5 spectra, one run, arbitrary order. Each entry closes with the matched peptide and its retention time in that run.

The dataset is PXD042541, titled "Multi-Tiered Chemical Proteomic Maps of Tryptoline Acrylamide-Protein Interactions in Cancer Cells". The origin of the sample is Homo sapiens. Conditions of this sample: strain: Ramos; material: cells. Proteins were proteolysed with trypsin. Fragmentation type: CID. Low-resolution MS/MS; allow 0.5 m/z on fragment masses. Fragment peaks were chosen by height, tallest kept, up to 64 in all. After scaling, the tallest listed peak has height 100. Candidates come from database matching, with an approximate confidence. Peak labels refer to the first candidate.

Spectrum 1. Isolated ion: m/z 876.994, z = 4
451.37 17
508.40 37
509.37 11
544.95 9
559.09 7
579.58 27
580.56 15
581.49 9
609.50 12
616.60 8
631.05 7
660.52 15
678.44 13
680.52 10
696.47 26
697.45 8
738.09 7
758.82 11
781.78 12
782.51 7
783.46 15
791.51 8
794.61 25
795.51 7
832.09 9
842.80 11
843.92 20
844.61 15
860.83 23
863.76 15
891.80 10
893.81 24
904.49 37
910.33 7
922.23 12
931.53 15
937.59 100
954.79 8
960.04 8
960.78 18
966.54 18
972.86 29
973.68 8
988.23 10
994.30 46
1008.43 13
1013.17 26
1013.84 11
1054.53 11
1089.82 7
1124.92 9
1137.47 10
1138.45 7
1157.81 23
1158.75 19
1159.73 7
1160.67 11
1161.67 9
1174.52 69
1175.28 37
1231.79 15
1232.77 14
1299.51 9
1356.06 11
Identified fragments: 451.37 = y1 +K[TMTpro], 508.40 = y2 +G, 609.50 = y3 +T, 696.47 = y4 +S, 781.78 = y12++, 832.09 = y13++ +T, 860.83 = y14++ +G, 910.33 = y15++ +V, 960.04 = y16++ +V, 960.78 = b6, 1089.82 = b7 +E, 631.05 = b9++ +NG, 738.09 = b11++ +VD, 893.81 = b14++ +IVV, 922.23 = b15++ +G, 972.86 = b16++ +T, 1299.51 = b22++, 1356.06 = b23++ +L, 678.44 = y4-H2O, 509.37 = y2 iso1, 697.45 = y4 iso1
Possible peptides:
- [TMTpro]-DQLSVLENGVDIVVGTPGRLDDLVSTGK[TMTpro]	firm
Elution time: 167.4 minutes

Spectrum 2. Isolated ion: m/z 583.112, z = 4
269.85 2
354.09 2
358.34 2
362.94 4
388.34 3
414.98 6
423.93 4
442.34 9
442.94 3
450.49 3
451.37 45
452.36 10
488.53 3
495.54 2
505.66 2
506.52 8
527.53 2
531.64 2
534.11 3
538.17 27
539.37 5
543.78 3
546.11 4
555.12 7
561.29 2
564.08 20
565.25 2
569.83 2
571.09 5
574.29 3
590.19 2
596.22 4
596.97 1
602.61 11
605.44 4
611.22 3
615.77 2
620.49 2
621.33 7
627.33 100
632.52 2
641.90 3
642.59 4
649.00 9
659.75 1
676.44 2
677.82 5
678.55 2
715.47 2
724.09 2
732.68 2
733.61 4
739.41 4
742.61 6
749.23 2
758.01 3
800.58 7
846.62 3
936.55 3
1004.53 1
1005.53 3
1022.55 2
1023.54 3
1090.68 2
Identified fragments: 451.37 = y1 +K[TMTpro], 442.34 = y2++ +K[TMTpro], 506.52 = y3++ +Q, 564.08 = y4++ +D, 620.49 = y5++ +L, 677.82 = y6++ +D, 742.61 = y7++ +E, 846.62 = b5, 488.53 = b6++ +E, 1090.68 = b7 +D, 602.61 = b8++ +L, 627.33 = b11+++ +DQK[TMTpro], 452.36 = y1 iso1
Possible peptides:
- [TMTpro]-ILTTIEDLDQK[TMTpro]K[TMTpro]	firm
Elution time: 119.1 minutes

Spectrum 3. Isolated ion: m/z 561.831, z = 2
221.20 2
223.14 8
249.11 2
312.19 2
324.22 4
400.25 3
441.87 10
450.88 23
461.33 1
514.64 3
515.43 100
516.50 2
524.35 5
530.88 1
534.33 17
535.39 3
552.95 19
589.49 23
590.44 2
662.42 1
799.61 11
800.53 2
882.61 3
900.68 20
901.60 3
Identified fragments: 223.14 = y2 +FG, 324.22 = y3 +T, 534.33 = y5 +PL, 662.42 = y6 +Q, 461.33 = b2 +[TMTpro]-GV, 589.49 = b3 +Q, 799.61 = b5 +PL, 900.68 = b6 +T, 882.61 = b6-H2O, 552.95 = p-H2O++, 535.39 = y5 iso1, 590.44 = b3 iso1, 800.53 = b5 iso1, 901.60 = b6 iso1
Possible peptides:
- [TMTpro]-GVQPLTFG	firm
Elution time: 89.6 minutes

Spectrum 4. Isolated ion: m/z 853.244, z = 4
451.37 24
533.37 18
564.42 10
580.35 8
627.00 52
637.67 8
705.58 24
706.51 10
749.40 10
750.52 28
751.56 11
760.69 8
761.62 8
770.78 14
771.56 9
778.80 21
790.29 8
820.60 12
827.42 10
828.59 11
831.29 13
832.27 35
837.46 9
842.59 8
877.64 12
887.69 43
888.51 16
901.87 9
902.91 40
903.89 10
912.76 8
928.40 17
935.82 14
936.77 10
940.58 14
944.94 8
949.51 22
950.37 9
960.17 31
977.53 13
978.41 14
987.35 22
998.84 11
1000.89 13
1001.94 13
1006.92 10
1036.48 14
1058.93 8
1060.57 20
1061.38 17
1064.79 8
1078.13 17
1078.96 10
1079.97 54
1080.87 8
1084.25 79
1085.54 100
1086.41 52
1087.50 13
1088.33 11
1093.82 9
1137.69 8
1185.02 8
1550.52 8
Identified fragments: 451.37 = y1 +K[TMTpro], 564.42 = y2 +I, 750.52 = y3 +W, 770.78 = y7++, 877.64 = y9++ +VD, 928.40 = y10++ +T, 977.53 = y11++ +V, 1079.97 = y13++ +GF, 902.91 = y15+++ +K[TMTpro]D, 960.17 = y17+++ +GD, 533.37 = b2 +[TMTpro]-ID, 705.58 = b4 +GD, 1137.69 = b5 +K[TMTpro], 627.00 = b6++ +D, 778.80 = b9++ +GFV, 1000.89 = b13++, 887.69 = b16+++ +LK[TMTpro]D, 987.35 = b18+++ +WI, 706.51 = b4 iso1, 751.56 = y3 iso1
Possible peptides:
- [TMTpro]-IDGDK[TMTpro]DGFVTVDELK[TMTpro]DWIK[TMTpro]	firm
Elution time: 138.6 minutes

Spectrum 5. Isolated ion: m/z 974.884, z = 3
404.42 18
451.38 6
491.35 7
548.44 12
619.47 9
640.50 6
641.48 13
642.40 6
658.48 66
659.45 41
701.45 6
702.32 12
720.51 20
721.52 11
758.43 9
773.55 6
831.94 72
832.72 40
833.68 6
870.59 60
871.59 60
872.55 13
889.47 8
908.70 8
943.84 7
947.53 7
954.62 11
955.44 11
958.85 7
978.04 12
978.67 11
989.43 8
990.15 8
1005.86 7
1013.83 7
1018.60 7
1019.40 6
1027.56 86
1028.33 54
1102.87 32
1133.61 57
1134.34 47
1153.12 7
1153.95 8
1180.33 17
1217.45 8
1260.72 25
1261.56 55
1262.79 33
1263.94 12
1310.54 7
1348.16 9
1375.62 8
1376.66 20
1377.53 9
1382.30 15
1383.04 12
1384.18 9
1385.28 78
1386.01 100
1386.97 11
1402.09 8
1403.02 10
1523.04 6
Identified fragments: 658.48 = y7, 773.55 = y8 +D, 870.59 = y9 +P, 701.45 = y11++ +K[TMTpro]V, 758.43 = y12++ +L, 831.94 = y13++ +F, 889.47 = y14++ +D, 989.43 = y16++ +SL, 404.42 = b1 +[TMTpro]-V, 491.35 = b2 +S, 619.47 = b3 +Q, 720.51 = b4 +T, 978.04 = b12++, 1027.56 = b13++ +V, 1133.61 = b15++ +PD, 1261.56 = b18++ +QGA, 640.50 = y7-H2O, 641.48 = y7-NH3, 642.40 = y7-NH3 iso1, 721.52 = b4 iso1
Possible peptides:
- [TMTpro]-VSQTPESLDFLK[TMTpro]VPDQGAAGVR	firm
Elution time: 100.9 minutes